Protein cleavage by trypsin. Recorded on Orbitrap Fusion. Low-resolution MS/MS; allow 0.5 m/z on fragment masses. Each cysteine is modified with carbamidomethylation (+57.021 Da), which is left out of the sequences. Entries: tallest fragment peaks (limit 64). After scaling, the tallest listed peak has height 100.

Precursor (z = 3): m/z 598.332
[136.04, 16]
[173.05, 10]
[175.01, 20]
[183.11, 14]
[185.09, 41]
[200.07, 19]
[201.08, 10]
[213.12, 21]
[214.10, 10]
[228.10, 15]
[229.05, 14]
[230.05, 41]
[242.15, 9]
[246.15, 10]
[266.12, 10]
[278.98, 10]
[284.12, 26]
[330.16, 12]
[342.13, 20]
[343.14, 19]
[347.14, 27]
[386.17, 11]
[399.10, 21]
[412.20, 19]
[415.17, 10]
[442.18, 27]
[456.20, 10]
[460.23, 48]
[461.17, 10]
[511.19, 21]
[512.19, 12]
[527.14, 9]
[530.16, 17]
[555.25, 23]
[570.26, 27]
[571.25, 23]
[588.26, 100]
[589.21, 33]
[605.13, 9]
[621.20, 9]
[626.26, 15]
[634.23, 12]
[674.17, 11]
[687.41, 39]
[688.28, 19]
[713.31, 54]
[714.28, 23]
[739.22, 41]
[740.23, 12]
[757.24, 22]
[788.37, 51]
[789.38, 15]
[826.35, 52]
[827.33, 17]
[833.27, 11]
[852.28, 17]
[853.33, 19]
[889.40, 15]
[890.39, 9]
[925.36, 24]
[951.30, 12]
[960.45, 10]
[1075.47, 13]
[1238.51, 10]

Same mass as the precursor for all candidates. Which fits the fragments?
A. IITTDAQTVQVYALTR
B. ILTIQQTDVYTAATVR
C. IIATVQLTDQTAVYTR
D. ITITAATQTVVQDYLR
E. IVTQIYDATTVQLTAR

(E)

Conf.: 99%
Assigned peaks:
136.04: Y immonium
175.01: y1
185.09: a2
213.12: b2
228.10: y2-H2O
246.15: y2
347.14: y3
442.18: b4
460.23: y4
461.17: y4 iso1
555.25: b5
570.26: y5-H2O
588.26: y5
589.21: y5 iso1
687.41: y6
688.28: y6 iso1
788.37: y7
789.38: y7 iso1
833.27: b7
889.40: y8
890.39: y8 iso1
960.45: y9
1075.47: y10
1238.51: y11